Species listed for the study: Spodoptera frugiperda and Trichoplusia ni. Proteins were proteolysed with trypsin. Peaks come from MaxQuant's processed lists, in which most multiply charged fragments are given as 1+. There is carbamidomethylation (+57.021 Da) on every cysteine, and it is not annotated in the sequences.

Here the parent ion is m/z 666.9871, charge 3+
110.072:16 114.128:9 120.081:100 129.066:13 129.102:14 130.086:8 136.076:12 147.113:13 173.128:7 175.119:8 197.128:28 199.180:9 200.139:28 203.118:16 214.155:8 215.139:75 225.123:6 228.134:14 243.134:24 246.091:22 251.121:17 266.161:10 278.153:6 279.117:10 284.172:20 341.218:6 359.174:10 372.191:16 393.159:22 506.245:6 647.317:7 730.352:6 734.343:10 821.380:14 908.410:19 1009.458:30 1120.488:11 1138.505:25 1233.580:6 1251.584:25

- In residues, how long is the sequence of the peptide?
  Its length is 17 residues.

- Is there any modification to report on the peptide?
  Modifications to report: none.

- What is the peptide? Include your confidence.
  EIFMNILETSSSSFEHK (99%)

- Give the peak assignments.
  110.07 = H immonium | 120.08 = F immonium | 129.10 = y1-H2O | 130.09 = y1-NH3 | 147.11 = y1 | 200.14 = internal-NI-CO | 215.14 = a2 | 225.12 = b2-H2O | 228.13 = internal-NI | 243.13 = b2 | 246.09 = internal-MN | 251.12 = internal-FM-CO | 266.16 = y2-H2O | 279.12 = internal-FM | 284.17 = y2 | 341.22 = internal-NIL | 359.17 = internal-MNI | 372.19 = b3-H2O | 393.16 = internal-FMN | 506.25 = internal-IFMN | 647.32 = y5 | 734.34 = y6 | 821.38 = y7 | 908.41 = y8 | 1009.46 = y9 | 1120.49 = y10-H2O | 1138.51 = y10 | 1233.58 = y11-H2O | 1251.58 = y11